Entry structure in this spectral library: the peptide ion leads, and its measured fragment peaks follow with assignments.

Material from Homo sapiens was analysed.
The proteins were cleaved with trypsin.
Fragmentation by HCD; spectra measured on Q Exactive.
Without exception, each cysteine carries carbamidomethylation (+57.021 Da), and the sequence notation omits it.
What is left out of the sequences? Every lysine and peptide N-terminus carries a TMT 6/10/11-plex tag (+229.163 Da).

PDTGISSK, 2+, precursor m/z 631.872
136.076,"6"
173.149,"7"
186.153,"6"
188.159,"7"
230.170,"100" whole tag
248.181,"7"
329.239,"6"
359.213,"7"
376.275,"34" y1
400.276,"7"
442.250,"58" b2
447.312,"21"
460.260,"13"
463.308,"11" y2
543.298,"10" b3
550.340,"31" y3
595.329,"5"
600.318,"15" b4
609.858,"5"
622.866,"9" p-H2O 2+
623.323,"7"
663.425,"7" y4
680.346,"14"
685.408,"13" a5
713.403,"13" b5
720.444,"16" y5
781.392,"6"
800.435,"7" b6
809.385,"14"
821.493,"30" y6
887.467,"4" b7
905.479,"8"
936.521,"3" y7
1033.570,"22"
1087.598,"5"
1090.601,"5"
1104.619,"8"
1105.610,"32"
1106.611,"36"
1107.618,"50"
How sure: secure

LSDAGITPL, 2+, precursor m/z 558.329
120.081,"3"
171.113,"4" internal GI
173.150,"1"
183.149,"2"
186.153,"1"
199.108,"4" internal TP
215.139,"2" internal IT
229.155,"100" y2
230.170,"22" whole tag
248.181,"2"
272.161,"2" internal GIT
315.260,"9" a1
330.203,"6" y3
343.255,"14" b1
376.275,"2"
402.292,"2" a2
411.245,"1"
430.287,"7" b2
444.257,"1"
447.314,"2"
448.297,"2"
473.330,"2"
527.303,"1" b3-H2O
545.314,"42" b3
546.273,"1"
588.357,"2" a4
616.351,"20" b4
645.378,"4" a5
655.362,"2" b5-H2O
672.369,"3"
673.372,"86" b5
740.451,"1"
758.461,"26" a6
768.444,"1" b6-H2O
772.444,"1"
786.457,"27" b6
843.482,"4"
859.509,"5" a7
869.494,"7" b7-H2O
887.505,"7" b7
How sure: secure

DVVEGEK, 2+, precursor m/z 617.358
173.149,"7"
175.119,"6"
176.159,"6"
186.153,"3"
188.160,"10"
229.166,"3"
230.170,"92" whole tag
247.196,"2"
248.180,"13"
273.212,"15"
345.197,"100" b1
359.249,"2" y1-NH3
376.275,"46" y1
416.271,"30" a2
444.265,"60" b2
473.327,"3"
505.318,"10" y2
515.339,"11" a3
543.334,"47" b3
561.337,"2"
562.339,"61" y3
585.344,"2"
608.351,"6" p-H2O 2+
636.331,"2"
644.381,"11" a4
672.376,"45" b4
691.383,"42" y4
729.397,"15" b5
790.450,"35" y5
830.444,"10" a6
858.439,"17" b6
876.448,"13"
889.517,"28" y6
1004.547,"17"
1058.562,"9"
1061.571,"10"
1075.583,"30"
1076.581,"73"
1078.591,"36"
1079.591,"58"
How sure: secure

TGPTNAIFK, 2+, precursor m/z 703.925
120.081,"1" imm. F
138.055,"2"
144.065,"2"
159.133,"1"
173.150,"3"
175.119,"3"
176.160,"3"
186.153,"3"
188.160,"1"
230.170,"32" whole tag
244.176,"4"
245.181,"100"
248.181,"5"
287.191,"1"
303.223,"4" a1
331.218,"7" b1
343.255,"1"
376.276,"12" y1
388.239,"3" b2
442.761,"1"
523.344,"11" y2
586.339,"1" b4
636.429,"5" y3
694.917,"1" p-H2O 2+
695.409,"4" p-NH3 2+
700.385,"6" b5
707.464,"3" y4
743.426,"3" a6
771.421,"8" b6
821.503,"2" y5
856.505,"1" a7
884.505,"7" b7
1019.606,"2" y7
1031.581,"2" b8
1076.628,"5" y8
1177.674,"3"
1234.691,"1"
1248.716,"7"
1251.730,"6"
1252.728,"7"
How sure: secure

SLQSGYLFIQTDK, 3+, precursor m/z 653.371
120.081,"51" imm. F
136.076,"44" imm. Y
173.149,"3"
175.119,"3"
185.092,"3"
213.087,"4"
230.170,"43" whole tag
233.164,"15" internal LF-CO
242.149,"6" internal LQ
248.180,"9"
261.159,"6" internal LF
279.676,"4"
314.187,"13"
317.202,"10" b1
342.697,"20"
351.702,"19" y4-H2O 2+
376.275,"73" y1
402.291,"4" a2
430.285,"15" b2
447.312,"3"
491.302,"41" y2
530.352,"4" a3
558.344,"19" b3
574.340,"3" y3-H2O
592.350,"62" y3
645.375,"13" b4
674.401,"5" a5
684.387,"9" b5-H2O
685.372,"5" b5-NH3
701.400,"3"
702.397,"92" b5
720.408,"33" y4
833.493,"14" y5
837.466,"38" a6
864.460,"4"
865.460,"100" b6
950.548,"8" a7
978.544,"53" b7
1097.616,"5" a8
1125.613,"17" b8
How sure: secure